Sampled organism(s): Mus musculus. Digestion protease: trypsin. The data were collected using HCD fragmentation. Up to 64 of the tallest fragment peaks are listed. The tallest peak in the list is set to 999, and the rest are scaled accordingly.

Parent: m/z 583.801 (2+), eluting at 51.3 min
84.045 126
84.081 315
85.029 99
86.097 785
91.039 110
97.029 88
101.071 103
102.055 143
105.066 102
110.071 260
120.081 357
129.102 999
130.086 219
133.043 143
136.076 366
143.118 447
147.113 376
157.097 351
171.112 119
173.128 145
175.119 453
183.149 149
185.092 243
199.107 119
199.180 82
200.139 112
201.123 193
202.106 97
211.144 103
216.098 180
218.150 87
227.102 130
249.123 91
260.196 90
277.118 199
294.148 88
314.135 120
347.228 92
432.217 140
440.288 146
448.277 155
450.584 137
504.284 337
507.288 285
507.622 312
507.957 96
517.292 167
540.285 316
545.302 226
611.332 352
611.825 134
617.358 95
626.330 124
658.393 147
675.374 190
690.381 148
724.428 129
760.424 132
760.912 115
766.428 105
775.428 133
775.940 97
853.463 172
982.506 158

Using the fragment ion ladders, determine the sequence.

The precursor ion at m/z 583.801 carries charge 2+, so its neutral mass is 1165.587 Da.

y fragments, read from the C-terminus, starting with one water and one proton (19.018):
y1 147.113: +128.095 = K
y2 260.196: +113.083 = L/I
y3 347.228: +87.032 = S
y4 448.277: +101.049 = T
y5 611.332: +163.055 = Y
y6 724.428: +113.096 = L/I
y7 853.463: +129.035 = E
y8 982.506: +129.043 = E
From the final y ion to the whole peptide (MH+): 184.09 = a gap that may be P + S (this step gives no order)

From the N-terminus, the b series, with one proton (1.007) as its origin:
b2 185.092: +184.085 = a gap that may be P + S (this step gives no order)
b3 314.135: +129.043 = E

What the steps support is (184.085 Da)EELYTSLK; they leave the rest open. L is written for L/I.

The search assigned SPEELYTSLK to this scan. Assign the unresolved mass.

SP accounts for the 184.085 gap (calc. 184.085).
The whole peptide comes to 1165.587 Da, against 1165.587 measured.

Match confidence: 99%
Fragment annotation: 129.102 y1-H2O, 86.097 imm L/I, 147.113 y1, 136.076 imm Y, 611.332 y5, 157.097 a2, 540.285 y9++, 84.081 imm K-NH3, 185.092 b2, 130.086 y1-NH3, 853.463 y7, 982.506 y8, 448.277 y4, 102.055 imm E, 724.428 y6, 84.045 imm E-H2O, 314.135 b3, 347.228 y3, 260.196 y2